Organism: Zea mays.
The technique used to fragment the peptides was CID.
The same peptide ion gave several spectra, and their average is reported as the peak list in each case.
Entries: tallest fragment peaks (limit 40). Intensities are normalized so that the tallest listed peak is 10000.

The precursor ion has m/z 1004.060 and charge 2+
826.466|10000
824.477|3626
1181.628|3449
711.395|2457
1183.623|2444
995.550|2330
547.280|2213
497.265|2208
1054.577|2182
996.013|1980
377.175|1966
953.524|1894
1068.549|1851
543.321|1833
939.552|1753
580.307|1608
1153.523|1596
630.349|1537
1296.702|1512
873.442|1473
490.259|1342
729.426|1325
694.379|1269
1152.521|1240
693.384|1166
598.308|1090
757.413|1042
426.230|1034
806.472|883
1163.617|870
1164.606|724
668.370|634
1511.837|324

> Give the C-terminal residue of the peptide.
R, that is, arginine.

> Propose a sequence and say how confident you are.
APSLQTLLEDIPVSPAISR
Confidence: 0.99

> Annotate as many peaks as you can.
426.23 [int(PSLQ)] | 497.27 [b5] | 543.32 [y5] | 580.31 [b6-H2O] | 598.31 [b6] | 630.35 [y6] | 693.38 [b7-H2O] | 694.38 [b7-NH3] | 711.40 [b7] | 729.43 [y7] | 806.47 [b8-H2O] | 824.48 [b8] | 826.47 [y8] | 939.55 [y9] | 953.52 [b9] | 995.55 [precursor-NH3 2+] | 1054.58 [y10] | 1068.55 [b10] | 1163.62 [b11-H2O] | 1164.61 [b11-NH3] | 1181.63 [b11] | 1183.62 [y11] | 1296.70 [y12]